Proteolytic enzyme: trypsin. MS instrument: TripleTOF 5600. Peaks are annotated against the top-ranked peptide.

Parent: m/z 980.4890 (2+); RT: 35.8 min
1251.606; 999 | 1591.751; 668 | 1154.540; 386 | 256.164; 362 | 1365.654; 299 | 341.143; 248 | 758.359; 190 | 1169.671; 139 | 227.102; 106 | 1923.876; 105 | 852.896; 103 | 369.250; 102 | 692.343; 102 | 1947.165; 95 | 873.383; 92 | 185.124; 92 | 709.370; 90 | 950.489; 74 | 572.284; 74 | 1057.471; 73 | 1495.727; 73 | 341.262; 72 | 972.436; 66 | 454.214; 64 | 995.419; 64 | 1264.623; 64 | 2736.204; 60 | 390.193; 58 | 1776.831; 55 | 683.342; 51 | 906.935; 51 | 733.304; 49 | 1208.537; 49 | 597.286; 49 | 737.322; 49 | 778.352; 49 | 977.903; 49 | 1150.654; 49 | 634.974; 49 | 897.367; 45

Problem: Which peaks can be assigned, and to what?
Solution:
y4 572.284
y5 +W 758.359
y6 +D 873.383
y8 +AI 1057.471
y9 +P 1154.540
y10 +P 1251.606
y11 +N 1365.654
y11++ 683.342
y13 +PE 1591.751
y14++ +L 852.896
b2 +LA 185.124
b3 +A 256.164
b4 +L 369.250
b7 +PEN 709.370
b7-NH3 692.343
internal-PE 227.102
internal-PEN 341.143

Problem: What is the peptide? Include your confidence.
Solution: {"LAALPENPPAIDWAYYR": "99%"}

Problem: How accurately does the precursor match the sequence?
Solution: By calculation the m/z is 980.5018, which means an error of -13.1 ppm.

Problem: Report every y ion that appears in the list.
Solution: y4, y5, y6, y8, y9, y10, y11, y13 and y14.